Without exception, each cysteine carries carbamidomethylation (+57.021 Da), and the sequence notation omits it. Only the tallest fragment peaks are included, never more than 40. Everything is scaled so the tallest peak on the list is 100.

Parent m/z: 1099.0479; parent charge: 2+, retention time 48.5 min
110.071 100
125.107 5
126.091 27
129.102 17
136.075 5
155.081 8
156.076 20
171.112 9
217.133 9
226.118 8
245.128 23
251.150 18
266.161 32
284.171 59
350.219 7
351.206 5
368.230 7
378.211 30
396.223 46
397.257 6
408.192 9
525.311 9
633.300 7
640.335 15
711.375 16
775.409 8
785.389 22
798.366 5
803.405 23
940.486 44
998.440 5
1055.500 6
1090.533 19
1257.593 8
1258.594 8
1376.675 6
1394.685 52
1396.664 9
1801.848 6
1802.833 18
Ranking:
1) [Acetyl]-KGPAPFYPLEDGTAGEQLHK (highly likely)
Modifications: acetylation on the N-terminus | Error: -1.8 ppm | Share of listed intensity explained: 85% | Cleavages seen: 10 of 19 | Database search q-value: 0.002 | Precursor neutral mass: 2196.081 Da | Order not shown by the fragments: G2-A4, P5-F6, P8-E10, G12-A14, G15-E16, H19-K20
Annotation: H immonium (110.07); y1-H2O (129.10); Y immonium (136.08); int. GP (155.08); b1 (171.11); int. PF-CO (217.13); int. GPA (226.12); int. PF (245.13); int. LH (251.15); y2-H2O (266.16); y2 (284.17); a4 (368.23); b4-H2O (378.21); b4 (396.22); y3 (397.26); int. PFY (408.19); y4 (525.31); b6 (640.34); y6 (711.38); a7 (775.41); b7-H2O (785.39); b7 (803.41); y9 (940.49); y10 (1055.50); parent-NH3^2 (1090.53); b11 (1257.59); b11+i (1258.59); y13-H2O (1376.68); y13 (1394.69); y16 (1801.85)

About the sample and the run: Enzymatic digestion was performed using trypsin. Spectra from Q Exactive, fragmentation method HCD.